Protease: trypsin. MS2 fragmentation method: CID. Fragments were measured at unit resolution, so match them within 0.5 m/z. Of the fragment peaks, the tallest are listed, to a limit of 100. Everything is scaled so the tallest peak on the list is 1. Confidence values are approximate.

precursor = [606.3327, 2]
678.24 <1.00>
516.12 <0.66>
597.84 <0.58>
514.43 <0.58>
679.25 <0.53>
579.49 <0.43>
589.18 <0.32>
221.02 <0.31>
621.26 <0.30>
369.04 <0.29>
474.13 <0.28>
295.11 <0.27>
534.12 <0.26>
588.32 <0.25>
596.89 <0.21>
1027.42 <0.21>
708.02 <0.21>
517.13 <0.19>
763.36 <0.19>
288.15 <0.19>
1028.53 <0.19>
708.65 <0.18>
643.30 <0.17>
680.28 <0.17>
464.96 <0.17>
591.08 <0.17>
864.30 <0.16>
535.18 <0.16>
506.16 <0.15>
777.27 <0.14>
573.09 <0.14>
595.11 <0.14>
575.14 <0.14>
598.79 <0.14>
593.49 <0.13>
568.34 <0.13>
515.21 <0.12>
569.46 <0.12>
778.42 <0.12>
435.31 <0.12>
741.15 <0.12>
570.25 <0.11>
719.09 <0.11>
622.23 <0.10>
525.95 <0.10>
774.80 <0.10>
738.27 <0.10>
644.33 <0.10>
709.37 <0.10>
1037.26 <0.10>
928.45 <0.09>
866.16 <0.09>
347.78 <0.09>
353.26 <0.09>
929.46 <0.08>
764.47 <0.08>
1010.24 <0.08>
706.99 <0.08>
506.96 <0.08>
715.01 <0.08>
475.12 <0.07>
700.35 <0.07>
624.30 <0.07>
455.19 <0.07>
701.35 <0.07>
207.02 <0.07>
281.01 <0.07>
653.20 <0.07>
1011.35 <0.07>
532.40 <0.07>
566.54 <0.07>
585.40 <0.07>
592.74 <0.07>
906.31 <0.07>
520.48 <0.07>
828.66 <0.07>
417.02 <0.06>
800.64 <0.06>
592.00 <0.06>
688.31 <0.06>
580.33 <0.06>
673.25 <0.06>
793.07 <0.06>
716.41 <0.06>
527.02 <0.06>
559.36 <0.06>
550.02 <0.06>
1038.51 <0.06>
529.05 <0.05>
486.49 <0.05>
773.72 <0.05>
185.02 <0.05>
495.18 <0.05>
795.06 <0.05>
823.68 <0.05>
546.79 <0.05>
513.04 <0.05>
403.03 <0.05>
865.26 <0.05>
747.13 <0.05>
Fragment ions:
288.15,y2
474.13,y3
621.26,y4
678.24,y5
777.27,y6
864.30,y7
1027.42,y8
514.43,y8++
185.02,b2
534.12,b5
738.27,b7
417.02,b4-H2O
516.12,b5-H2O
906.31,b8-H2O
475.12,y3 isotope
517.13,b5-H2O isotope
622.23,y4 isotope
679.25,y5 isotope
865.26,y7 isotope
Interpretation: AIYSVGFWIR (99%)
Modifications: none
Elemental formula: C60H86N14O13
Calculated mass: 1210.6499 Da
Error: +0.8 ppm
Matched intensity: 34%
Bonds covered: 7 of 9
Neutral mass: 1210.651 Da
Stretches of unproven order: A1-I2, I9-R10